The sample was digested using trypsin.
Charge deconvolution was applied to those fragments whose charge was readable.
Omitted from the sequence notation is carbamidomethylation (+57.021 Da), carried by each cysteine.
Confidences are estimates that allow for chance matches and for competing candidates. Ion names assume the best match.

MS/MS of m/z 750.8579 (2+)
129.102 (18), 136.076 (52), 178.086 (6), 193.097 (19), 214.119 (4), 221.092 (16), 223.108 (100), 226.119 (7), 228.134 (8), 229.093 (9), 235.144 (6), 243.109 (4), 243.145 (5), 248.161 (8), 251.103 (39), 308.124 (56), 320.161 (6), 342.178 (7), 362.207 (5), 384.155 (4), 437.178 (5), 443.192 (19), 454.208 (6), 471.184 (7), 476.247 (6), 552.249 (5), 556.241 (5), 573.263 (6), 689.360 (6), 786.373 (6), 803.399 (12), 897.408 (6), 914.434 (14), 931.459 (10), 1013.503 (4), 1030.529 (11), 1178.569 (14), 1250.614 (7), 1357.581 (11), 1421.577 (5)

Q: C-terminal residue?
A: Threonine (T).

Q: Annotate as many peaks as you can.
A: 248.16 [y2 +KT] | 362.21 [y3 +N] | 476.25 [y4 +N] | 689.36 [y6 +VN] | 803.40 [y7 +N] | 931.46 [y8 +Q] | 1030.53 [y9 +V] | 1250.61 [y11 +GY] | 251.10 [b2 +SY] | 308.12 [b3 +G] | 471.18 [b4 +Y] | 573.26 [y5-NH3] | 786.37 [y7-NH3] | 914.43 [y8-NH3] | 1013.50 [y9-NH3] | 552.25 [b5-H2O] | 223.11 [a2] | 443.19 [a4] | 193.10 [internal YG-CO] | 214.12 [internal NV] | 221.09 [internal YG] | 228.13 [internal VQ] | 229.09 [internal NN] | 243.11 [internal QN] | 243.15 [internal NK] | 320.16 [internal GYV] | 342.18 [internal VQN] | 384.16 [internal YGY] | 136.08 [imm Y]

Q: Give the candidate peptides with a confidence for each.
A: SYGYVQNVNNNKT, probability 99%